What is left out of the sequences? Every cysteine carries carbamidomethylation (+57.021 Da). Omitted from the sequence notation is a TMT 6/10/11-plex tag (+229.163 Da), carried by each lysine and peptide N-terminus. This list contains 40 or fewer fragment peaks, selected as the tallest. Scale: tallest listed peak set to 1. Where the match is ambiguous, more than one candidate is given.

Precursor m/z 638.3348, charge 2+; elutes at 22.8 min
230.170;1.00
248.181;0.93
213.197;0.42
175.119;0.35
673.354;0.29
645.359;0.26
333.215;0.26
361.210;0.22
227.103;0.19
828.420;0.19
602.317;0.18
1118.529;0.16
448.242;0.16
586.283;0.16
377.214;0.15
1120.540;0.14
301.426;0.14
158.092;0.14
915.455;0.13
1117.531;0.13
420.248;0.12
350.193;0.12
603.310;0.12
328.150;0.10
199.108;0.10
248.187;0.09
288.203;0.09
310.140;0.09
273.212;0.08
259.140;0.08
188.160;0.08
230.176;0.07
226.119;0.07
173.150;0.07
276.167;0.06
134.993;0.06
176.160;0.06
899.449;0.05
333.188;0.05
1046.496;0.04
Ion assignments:
158.092	y1-NH3
175.119	y1
226.119	PGA internal
230.170	whole tag
259.140	y2-NH3
276.167	y2
310.140	PET-H2O internal
328.150	PET internal
333.215	a1
361.210	b1
377.214	y3
420.248	a2
448.242	b2
586.283	y5-NH3
602.317	b4
603.310	y5
645.359	a5
673.354	b5
828.420	y8
899.449	b7
915.455	y9
Peptide: MSPGAPETTR
Probability: 0.99
Calculated mass: 1274.6492 Da
Mass error: +4.6 ppm
Cleavages seen: 7 of 9
Protein: Frmpd3 (Frmpd3, A0A3G0YW97)
Position in protein: 1021-1030
Organism: Mus musculus
Residues the ladder does not order: P3-G4, P6-E7

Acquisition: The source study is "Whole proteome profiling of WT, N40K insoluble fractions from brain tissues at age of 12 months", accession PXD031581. The sample material stems from Mus musculus. Recorded for this sample: run type: fraction series; material: hippocampus; time: 12 months of age; extract: RIPA-insoluble fraction (8 M urea, 2% SDS); tmt mix: wild type and N40K transgenic; fraction: 33. The proteins had been digested by trypsin. MS/MS on Q Exactive HF, fragmentation by HCD.